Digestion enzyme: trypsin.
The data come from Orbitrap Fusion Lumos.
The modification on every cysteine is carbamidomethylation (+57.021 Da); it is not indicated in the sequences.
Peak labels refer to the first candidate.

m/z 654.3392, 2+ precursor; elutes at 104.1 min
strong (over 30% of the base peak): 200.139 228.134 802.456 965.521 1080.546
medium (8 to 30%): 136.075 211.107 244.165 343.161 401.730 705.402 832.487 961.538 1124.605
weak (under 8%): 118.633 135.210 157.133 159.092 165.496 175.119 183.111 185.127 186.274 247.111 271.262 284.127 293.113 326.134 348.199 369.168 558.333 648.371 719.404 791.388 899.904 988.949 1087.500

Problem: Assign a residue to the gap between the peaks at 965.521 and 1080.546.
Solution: Observed 115.025, residue mass 115.027, matched to aspartate (D).

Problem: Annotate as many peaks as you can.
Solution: 175.119 y1 | 558.333 y5 | 705.402 y6 | 802.456 y7 | 401.730 y7++ | 965.521 y8 | 1080.546 y9 | 228.134 b2 | 343.161 b3 | 211.107 b2-NH3 | 326.134 b3-NH3 | 200.139 a2 | 136.075 Y immonium

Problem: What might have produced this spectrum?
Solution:
1. NLDYPFGNVLR [secure, 99%]

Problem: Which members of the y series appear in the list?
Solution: y1, y5, y6, y7, y8 and y9.

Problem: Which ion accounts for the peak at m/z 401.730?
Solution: At m/z 401.730: y7++, corresponding to the last 7 residues (PFGNVLR), charge 2+.